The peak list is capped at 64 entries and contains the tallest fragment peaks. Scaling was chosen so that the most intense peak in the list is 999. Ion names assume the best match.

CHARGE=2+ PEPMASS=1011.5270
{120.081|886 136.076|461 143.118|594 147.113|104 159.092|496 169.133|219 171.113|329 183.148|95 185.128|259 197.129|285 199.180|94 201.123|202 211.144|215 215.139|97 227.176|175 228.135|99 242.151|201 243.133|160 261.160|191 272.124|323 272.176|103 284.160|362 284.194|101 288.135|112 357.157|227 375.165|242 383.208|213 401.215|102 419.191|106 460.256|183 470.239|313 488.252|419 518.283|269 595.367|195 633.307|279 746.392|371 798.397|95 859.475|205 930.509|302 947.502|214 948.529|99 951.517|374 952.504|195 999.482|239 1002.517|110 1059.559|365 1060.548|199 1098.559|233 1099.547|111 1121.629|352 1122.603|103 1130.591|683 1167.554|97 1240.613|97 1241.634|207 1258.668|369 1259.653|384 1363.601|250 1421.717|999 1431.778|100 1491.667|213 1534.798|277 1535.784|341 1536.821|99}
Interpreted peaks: 136.076 [Y immonium] | 147.113 [y1] | 159.092 [W immonium] | 185.128 [internal AL] | 199.180 [internal LL-CO] | 201.123 [b2] | 215.139 [internal EI-CO] | 227.176 [internal LL] | 243.133 [internal EI] | 272.124 [internal AEA] | 284.160 [b3-H2O] | 288.135 [internal TW] | 357.157 [internal STW-H2O] | 375.165 [internal STW] | 383.208 [internal TWL-H2O] | 401.215 [internal TWL] | 460.256 [a4] | 470.239 [b4-H2O] | 488.252 [b4] | 518.283 [y4] | 633.307 [y5] | 746.392 [y6] | 859.475 [y7] | 930.509 [y8] | 1002.517 [precursor-H2O++] | 1059.559 [y9] | 1130.591 [y10] | 1241.634 [y11-NH3] | 1258.668 [y11] | 1421.717 [y12] | 1534.798 [y13]
Peptide candidates:
1) ISTWLYQAEALLDEIEK, probability 99%
Modified residues: none; Theoretical neutral mass: 2021.0357 Da; Mass error: +1.8 ppm; Explained intensity: 55%; Protein match: Utrophin (UTRN, P46939); Species: Homo sapiens; Neutral mass: 2021.039 Da; Stretches of unproven order: I1-S2, T3-W4, E14-E16

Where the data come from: Sample from Homo sapiens. The sample: material: cells. Peptides were fragmented with HCD.